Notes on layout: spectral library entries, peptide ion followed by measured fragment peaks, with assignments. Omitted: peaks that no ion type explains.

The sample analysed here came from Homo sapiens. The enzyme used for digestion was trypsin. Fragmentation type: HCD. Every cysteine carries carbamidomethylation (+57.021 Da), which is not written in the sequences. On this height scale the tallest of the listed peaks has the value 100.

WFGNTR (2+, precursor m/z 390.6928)
120.081	27	immonium F
158.093	3	y1-NH3
159.092	58	immonium W
175.119	15	y1
259.142	3	y2-NH3
276.168	4	y2
306.160	11	a2
373.182	5	y3-NH3
382.181	9	precursor-NH3(2+)
430.204	3	y4-NH3
447.231	67	y4
577.277	3	y5-NH3
594.300	100	y5
Confidence: 95%

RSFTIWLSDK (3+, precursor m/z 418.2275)
112.087	4	immonium R-NH3
120.081	15	immonium F
129.102	28	y1-H2O
130.086	21	y1-NH3
147.113	39	y1
159.091	100	immonium W
173.128	4	internal LS-CO
201.123	4	internal LS
203.066	3	internal SD
227.114	4	b2-NH3
237.626	5	b4-H2O(2+)
244.139	8	b2
262.139	30	y2
272.175	22	internal IW-CO
300.170	11	internal IW
316.157	23	y5-NH3(2+)
331.161	6	y3-H2O
349.171	76	y3
363.214	9	a3
391.208	23	b3
444.244	6	y4-H2O
462.255	54	y4
464.261	28	a4
474.246	40	b4-H2O
492.256	85	b4
502.230	3	internal WLSD
577.345	45	a5
587.327	4	b5-H2O
605.339	35	b5
631.313	3	y5-NH3
648.334	40	y5
761.412	3	y6
763.424	6	a6
791.419	6	b6
Confidence: 99%

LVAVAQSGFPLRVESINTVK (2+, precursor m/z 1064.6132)
129.103	11	y1-H2O
130.087	14	y1-NH3
143.119	9	internal VA-CO
147.114	14	y1
171.114	11	internal VA
185.166	60	a2
198.089	8	internal QS-H2O
213.161	84	b2
216.099	23	internal QS
242.151	22	internal AVA
246.182	11	y2
284.198	100	b3
315.169	9	internal SIN
341.220	10	internal VAVA
347.231	29	y3
355.272	20	a4
383.270	12	b4
443.269	8	y4-H2O
454.307	10	b5
461.274	41	y4
661.391	33	y6
873.488	27	b9
958.549	25	y18(2+)
1055.614	12	precursor-H2O(2+)
1056.108	40	precursor-NH3(2+)
1238.718	26	y11-NH3
1255.745	71	y11
1459.848	25	y13
1467.841	35	b14
1546.876	26	y14
1639.955	21	a16
1667.955	30	b16
1674.928	12	y15
1728.955	11	y16-NH3
1745.955	20	y16
Confidence: 99%